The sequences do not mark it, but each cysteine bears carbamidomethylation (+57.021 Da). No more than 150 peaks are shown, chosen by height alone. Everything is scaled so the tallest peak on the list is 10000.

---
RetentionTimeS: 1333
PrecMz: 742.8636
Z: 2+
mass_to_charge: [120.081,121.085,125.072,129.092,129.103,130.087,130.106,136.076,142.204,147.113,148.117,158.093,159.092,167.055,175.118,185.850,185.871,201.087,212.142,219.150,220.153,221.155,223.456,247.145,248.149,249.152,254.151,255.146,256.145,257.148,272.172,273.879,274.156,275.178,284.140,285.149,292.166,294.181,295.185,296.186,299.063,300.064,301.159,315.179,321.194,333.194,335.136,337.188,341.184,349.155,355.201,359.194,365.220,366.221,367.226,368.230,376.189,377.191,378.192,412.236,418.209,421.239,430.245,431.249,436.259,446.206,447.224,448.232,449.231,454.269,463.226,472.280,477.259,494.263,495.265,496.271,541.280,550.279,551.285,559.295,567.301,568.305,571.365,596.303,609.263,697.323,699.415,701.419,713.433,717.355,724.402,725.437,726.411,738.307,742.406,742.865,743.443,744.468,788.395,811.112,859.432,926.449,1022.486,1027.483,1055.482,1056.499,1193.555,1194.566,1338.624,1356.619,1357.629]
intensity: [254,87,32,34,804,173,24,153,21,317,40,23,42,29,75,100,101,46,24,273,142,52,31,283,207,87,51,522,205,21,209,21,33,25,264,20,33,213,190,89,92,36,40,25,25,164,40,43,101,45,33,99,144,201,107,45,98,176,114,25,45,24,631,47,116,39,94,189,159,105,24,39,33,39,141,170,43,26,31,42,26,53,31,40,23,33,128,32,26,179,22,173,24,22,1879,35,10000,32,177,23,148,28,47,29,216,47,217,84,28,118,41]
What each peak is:
147.113 y1 +K
333.194 y2 +W
430.245 y3 +P
559.295 y4 +E
717.355 y6 +GT
788.395 y7 +A
859.432 y8 +A
1022.486 y9 +Y
1193.555 y11 +GN
1356.619 y12 +Y
292.166 b2 +KY
463.226 b4 +GN
697.323 b6 +YA
926.449 b9 +AGT
1055.482 b10 +E
1338.624 b12 +PW
129.103 y1-H2O
130.087 y1-NH3
412.236 y3-H2O
541.280 y4-H2O
274.156 b2-H2O
446.206 b4-NH3
609.263 b5-NH3
321.194 a3
1027.483 a10
742.865 p(2+)
335.136 int(YGN)
136.076 immonium Y
159.092 immonium W
130.106 y1-H2O iso1
148.117 y1 iso1
431.249 y3 iso1
1194.566 y11 iso1
1357.629 y12 iso1
Candidate: KYGNYAAGTEPWK
Match confidence: 99%
Modified residues: none
Chemical formula: C69H97N17O20
Mass error: +2.1 ppm
Share of listed intensity explained: 18%
Species: Sordaria macrospora
Observed mass: 1483.713 Da
Order not shown by the fragments: G3-N4, G8-T9

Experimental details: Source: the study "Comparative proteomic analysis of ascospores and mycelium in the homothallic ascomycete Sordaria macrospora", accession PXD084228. Sample source (organism): Sordaria macrospora. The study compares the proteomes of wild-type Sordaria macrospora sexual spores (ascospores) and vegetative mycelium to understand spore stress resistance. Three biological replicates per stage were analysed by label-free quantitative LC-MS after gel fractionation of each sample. Recorded for this sample: genotype: wild type; medium: SWG medium. The proteins were cleaved with trypsin. The measurements used Q Exactive HF as the mass spectrometer and HCD for fragmentation.